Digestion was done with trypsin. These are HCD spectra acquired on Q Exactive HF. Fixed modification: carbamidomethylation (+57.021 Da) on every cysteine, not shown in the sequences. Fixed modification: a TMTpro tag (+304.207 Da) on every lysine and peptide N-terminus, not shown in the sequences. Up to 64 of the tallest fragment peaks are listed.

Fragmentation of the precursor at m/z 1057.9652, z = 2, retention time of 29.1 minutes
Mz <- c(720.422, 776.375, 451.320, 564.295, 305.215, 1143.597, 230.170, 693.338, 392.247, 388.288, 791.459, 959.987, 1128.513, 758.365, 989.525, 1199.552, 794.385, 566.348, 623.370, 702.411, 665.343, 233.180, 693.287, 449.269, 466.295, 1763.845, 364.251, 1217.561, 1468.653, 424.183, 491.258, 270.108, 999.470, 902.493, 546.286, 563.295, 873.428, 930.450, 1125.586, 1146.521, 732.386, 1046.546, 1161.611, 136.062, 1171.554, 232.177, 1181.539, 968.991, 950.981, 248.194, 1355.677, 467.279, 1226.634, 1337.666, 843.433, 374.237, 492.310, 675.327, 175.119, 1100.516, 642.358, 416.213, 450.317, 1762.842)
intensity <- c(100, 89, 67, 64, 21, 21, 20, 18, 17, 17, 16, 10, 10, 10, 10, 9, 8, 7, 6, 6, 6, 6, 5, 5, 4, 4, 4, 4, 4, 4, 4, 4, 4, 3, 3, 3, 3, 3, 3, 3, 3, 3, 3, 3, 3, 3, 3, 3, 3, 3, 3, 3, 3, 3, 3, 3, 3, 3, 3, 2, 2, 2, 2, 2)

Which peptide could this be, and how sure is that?
1. SGDET(ph)PGS(ph)EAPGDK [confident, 99%]

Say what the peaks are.
y4 (720.422); b5-H3PO4 (776.375); y1 (451.320); b3 (564.295); tag ion (305.215); y9-H3PO4 (1143.597); b4 (693.338); b1 (392.247); y5 (791.459); y7-H3PO4 (989.525); y2 (566.348); y3 (623.370); y4-H2O (702.411); a4 (665.343); b2 (449.269); a1 (364.251); internal-PGD (270.108); y6-H2O (902.493); b3-H2O (546.286); b6-H3PO4 (873.428); b7-H3PO4 (930.450); y8-H3PO4 (1046.546); b4-H2O (675.327)

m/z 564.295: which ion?
That peak, m/z 564.295, is b3: the first 3 residues (SGD), charge 1+.

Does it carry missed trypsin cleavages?
No, none.